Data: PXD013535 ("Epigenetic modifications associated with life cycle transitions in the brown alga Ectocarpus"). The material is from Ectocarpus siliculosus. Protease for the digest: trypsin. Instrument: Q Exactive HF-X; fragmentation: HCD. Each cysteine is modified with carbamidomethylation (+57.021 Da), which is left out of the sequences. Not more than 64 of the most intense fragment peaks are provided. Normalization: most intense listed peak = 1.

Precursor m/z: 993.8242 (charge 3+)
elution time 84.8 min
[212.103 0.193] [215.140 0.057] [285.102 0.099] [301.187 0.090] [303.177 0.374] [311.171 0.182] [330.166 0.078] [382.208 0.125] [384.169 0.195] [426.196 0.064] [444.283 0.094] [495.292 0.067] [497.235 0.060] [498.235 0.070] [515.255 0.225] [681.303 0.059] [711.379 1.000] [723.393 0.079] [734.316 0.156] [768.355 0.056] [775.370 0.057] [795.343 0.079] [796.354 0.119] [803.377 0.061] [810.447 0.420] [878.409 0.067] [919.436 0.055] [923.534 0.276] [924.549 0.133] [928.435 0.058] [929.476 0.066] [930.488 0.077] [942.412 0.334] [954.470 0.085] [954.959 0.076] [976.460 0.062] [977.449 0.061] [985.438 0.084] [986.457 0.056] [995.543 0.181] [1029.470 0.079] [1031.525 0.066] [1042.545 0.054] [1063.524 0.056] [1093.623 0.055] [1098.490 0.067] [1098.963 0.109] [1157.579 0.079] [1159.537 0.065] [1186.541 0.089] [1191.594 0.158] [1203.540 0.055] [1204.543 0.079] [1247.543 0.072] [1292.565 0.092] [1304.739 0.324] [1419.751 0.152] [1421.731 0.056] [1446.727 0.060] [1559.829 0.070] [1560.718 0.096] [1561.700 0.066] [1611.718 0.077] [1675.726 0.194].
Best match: M[Oxidation]HVPAENFPFCTIDPNVAIVPVPDQR
Conf.: 99%
Modifications: oxidation on M1
Explained intensity: 63%
Protein match: Obg-like ATPase 1 (OLA1, D8LSE9)
Organism: Ectocarpus siliculosus
Neutral mass: 2978.451 Da
Fragment ions: 303.177 = y_2 +QR, 515.255 = y_4 +PD, 711.379 = y_6 +PV, 810.447 = y_7 +V, 923.534 = y_8 +I, 1093.623 = y_10 +VA, 1304.739 = y_12 +PN, 1419.751 = y_13 +D, 285.102 = b_2 +M[Oxidation]H, 384.169 = b_3 +V, 681.303 = b_6 +PAE, 795.343 = b_7 +N, 942.412 = b_8 +F, 1186.541 = b_10 +PF, 1560.718 = b_13 +CTI, 1675.726 = b_14 +D, 498.235 = y_4-17, 1611.718 = b_14-64, 212.103 = int PN, 215.140 = int TI, 311.171 = int PNV, 330.166 = int TID, 382.208 = int PNVA, 426.196 = int DPNV, 495.292 = int PNVAI, 734.316 = int PFCTID